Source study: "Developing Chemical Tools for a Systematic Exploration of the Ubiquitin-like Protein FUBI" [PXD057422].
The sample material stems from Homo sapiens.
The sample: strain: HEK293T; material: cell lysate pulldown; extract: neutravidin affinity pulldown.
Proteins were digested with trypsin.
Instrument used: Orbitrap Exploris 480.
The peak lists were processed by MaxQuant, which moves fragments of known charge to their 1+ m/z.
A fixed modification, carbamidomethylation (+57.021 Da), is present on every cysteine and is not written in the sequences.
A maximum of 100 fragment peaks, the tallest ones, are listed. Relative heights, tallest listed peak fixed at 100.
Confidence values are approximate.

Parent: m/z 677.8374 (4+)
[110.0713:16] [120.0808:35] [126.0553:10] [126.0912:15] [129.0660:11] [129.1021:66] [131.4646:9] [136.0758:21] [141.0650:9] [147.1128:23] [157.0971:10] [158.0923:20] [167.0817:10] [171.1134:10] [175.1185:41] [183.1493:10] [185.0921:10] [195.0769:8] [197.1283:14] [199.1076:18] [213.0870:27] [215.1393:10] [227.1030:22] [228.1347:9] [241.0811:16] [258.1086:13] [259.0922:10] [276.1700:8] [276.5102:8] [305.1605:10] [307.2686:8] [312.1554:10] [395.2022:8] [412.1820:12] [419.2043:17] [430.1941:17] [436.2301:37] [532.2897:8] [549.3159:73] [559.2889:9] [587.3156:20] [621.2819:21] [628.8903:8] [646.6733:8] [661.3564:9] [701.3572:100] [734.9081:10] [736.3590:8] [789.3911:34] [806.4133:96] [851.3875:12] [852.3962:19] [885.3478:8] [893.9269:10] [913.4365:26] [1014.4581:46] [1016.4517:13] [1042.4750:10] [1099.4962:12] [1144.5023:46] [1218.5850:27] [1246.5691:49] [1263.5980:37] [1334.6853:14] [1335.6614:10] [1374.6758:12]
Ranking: {"RITSENPDEGFKPSSGTVQELNFR": "99%"}
Mods: none
Elemental formula: C116H182N34O41
Theoretical neutral mass: 2707.3202 Da
Cleavages seen: 13 of 23
Termini: one end was not made by the enzyme
Order not fixed by the main ion series: R1-E5, P7-D8, G16-V18, Q19-E20, N22-F23
Fragment annotation: 120.08 imm. F, 157.10 internal PS-CO, 158.09 y1-NH3, 167.08 internal PS-H2O, 175.12 y1, 185.09 internal PS, 197.13 internal IT-H2O, 213.09 internal PD, 215.14 internal IT, 228.13 internal VQ, 258.11 internal QE, 276.17 internal FK, 305.16 y2-NH3, 395.20 y6-NH3^2, 419.20 y3-NH3, 430.19 internal PSSGT, 436.23 y3, 532.29 y9^2, 549.32 y4, 587.32 b5, 701.36 b6, 736.36 b13^2, 789.39 y6-NH3, 806.41 y6, 893.93 b17-NH3^2, 913.44 b8, 1042.48 b9, 1099.50 b10, 1246.57 b11, 1334.69 y12, 1374.68 b12